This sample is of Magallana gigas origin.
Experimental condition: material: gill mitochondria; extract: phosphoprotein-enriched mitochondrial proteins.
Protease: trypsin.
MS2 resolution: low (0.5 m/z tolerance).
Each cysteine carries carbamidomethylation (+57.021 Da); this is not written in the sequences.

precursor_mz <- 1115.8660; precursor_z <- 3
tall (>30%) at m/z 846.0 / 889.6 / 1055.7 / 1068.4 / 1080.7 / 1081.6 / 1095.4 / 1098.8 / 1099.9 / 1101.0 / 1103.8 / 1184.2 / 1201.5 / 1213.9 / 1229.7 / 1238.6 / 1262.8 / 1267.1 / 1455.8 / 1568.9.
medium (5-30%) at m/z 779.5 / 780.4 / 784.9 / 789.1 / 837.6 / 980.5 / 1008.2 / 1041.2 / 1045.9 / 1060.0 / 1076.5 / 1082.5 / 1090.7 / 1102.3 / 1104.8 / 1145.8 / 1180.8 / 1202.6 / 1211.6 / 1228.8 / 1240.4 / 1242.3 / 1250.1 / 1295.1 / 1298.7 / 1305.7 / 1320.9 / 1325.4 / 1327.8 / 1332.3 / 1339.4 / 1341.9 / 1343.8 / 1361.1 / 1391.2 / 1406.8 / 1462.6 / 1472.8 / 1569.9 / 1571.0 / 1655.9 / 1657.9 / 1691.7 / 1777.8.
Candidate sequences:
1. TEDGHEEQFQVNYLSPFLMTSLLQDYLK (confidence 90%)
PTMs: none
Molecular formula: C151H225N35O49S
Calculated monoisotopic mass: 3344.5911 Da
Precursor mass error: -4.5 ppm
Share of listed intensity explained: 30%
Cleavages seen: 9 of 27
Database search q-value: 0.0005
Precursor neutral mass: 3344.576 Da
Order taken from the database: T1-E6, E7-Q10, V11-L14, P16-L18, S21-L22, L23-D25, Y26-K28
Fragment assignments:
- y6, 779.5
- y9, 1080.7
- y10, 1211.6
- y13, 1568.9
- y13²⁺, 784.9
- y14, 1655.9
- y22²⁺, 1339.4
- b10, 1201.5
- b14²⁺, 846.0
- b15, 1777.8
- b15²⁺, 889.6
- b18²⁺, 1068.4
- b20²⁺, 1184.2
- b25²⁺, 1462.6
- b7-H2O or b13-H2O²⁺, 780.4
- y9 13C, 1081.6
- b10 13C, 1202.6
- y13 13C, 1569.9